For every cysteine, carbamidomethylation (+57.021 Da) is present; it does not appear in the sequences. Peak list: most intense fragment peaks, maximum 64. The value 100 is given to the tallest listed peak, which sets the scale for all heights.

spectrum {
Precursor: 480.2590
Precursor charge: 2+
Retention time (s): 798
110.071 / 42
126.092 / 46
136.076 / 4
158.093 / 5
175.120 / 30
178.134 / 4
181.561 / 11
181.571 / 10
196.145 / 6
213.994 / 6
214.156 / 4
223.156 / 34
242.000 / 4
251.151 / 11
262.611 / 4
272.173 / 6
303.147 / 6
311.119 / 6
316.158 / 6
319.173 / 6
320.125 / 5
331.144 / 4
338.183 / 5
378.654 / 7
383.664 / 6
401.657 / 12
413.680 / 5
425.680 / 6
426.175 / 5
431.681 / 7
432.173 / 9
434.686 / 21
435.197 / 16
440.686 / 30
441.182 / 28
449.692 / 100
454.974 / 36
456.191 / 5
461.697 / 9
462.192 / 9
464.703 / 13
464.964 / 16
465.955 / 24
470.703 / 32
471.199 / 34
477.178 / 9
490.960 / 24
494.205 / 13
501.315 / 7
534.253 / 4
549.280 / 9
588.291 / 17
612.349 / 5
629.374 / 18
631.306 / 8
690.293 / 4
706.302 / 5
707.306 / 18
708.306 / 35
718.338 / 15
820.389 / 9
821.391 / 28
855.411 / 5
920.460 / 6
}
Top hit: CK[+42.0106]QQVVR 50%
Measured neutral mass: 958.503 Da
Ion assignments:
126.092,imm. K(ac)-17
158.093,y1-17
175.120,y1
303.147,a2
331.144,b2
501.315,y4
612.349,y5-17
629.374,y5

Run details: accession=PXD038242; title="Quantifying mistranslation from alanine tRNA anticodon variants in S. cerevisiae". Biological source: Saccharomyces cerevisiae. The sample: material: cells; medium: medium lacking leucine and uracil. The protease used was trypsin. The instrument in this experiment was Orbitrap Eclipse; ions were fragmented by HCD.